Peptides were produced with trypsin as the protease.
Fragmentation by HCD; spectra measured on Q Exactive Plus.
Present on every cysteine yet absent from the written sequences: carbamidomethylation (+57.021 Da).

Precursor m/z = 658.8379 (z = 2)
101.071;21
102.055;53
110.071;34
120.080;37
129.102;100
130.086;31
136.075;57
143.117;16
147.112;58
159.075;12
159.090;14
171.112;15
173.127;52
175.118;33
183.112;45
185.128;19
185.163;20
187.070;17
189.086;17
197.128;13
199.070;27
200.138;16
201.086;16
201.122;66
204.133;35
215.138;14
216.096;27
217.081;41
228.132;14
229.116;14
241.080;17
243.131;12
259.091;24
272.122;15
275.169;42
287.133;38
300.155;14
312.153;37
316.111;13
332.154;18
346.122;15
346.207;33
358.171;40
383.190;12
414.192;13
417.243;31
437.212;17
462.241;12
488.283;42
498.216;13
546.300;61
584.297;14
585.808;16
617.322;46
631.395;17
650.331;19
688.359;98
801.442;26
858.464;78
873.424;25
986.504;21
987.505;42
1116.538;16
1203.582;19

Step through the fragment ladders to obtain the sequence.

Precursor: m/z 658.8379; charge: 2+; neutral mass: 1315.661 Da.

Start at 19.018 (water plus a proton) and follow the y series from the C-terminus:
y1 147.112: +128.094 = K
y2 204.133: +57.021 = G
y3 275.169: +71.036 = A
y4 346.207: +71.038 = A
y5 417.243: +71.036 = A
y6 488.283: +71.040 = A
y7 617.322: +129.039 = E
y8 688.359: +71.037 = A
y9 801.442: +113.083 = L/I
y10 858.464: +57.022 = G
y11 987.505: +129.041 = maybe E
y12 1116.538: +129.033 = E
y13 1203.582: +87.044 = S
Last y -> MH+ (whole peptide): 113.09 = L/I

Reading, N- to C-terminus: LSE(129.041 Da)GLAEAAAAGK (unresolved stretches are given as masses). I and L are not distinguished.

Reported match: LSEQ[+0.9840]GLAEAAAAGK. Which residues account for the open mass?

129.041: Q[+0.9840], 129.043 by calculation
Whole peptide: calculated 1315.662 Da, measured 1315.661.

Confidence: high
What each peak is:
| m/z | ion |
|---|---|
| 102.055 | E immonium |
| 129.102 | y1-H2O |
| 130.086 | y1-NH3 |
| 143.117 | int(GL-CO) |
| 147.112 | y1 |
| 159.075 | int(Q[+0.9840]G-CO) |
| 171.112 | int(GL) |
| 173.127 | a2 |
| 183.112 | b2-H2O |
| 185.128 | int(LA) |
| 187.070 | int(Q[+0.9840]G) |
| 189.086 | int(SE-CO) |
| 199.070 | int(SE-H2O) |
| 201.086 | int(AE) |
| 201.122 | b2 |
| 204.133 | y2 |
| 217.081 | int(SE) |
| 241.080 | int(EQ[+0.9840]-H2O) |
| 259.091 | int(EQ[+0.9840]) |
| 272.122 | int(AEA) |
| 275.169 | y3 |
| 300.155 | int(Q[+0.9840]GL) |
| 312.153 | b3-H2O |
| 316.111 | int(EQ[+0.9840]G) |
| 346.122 | int(SEQ[+0.9840]) |
| 346.207 | y4 |
| 417.243 | y5 |
| 488.283 | y6 |
| 498.216 | b5-H2O |
| 617.322 | y7 |
| 688.359 | y8 |
| 801.442 | y9 |
| 858.464 | y10 |
| 987.505 | y11 |
| 1116.538 | y12 |
| 1203.582 | y13 |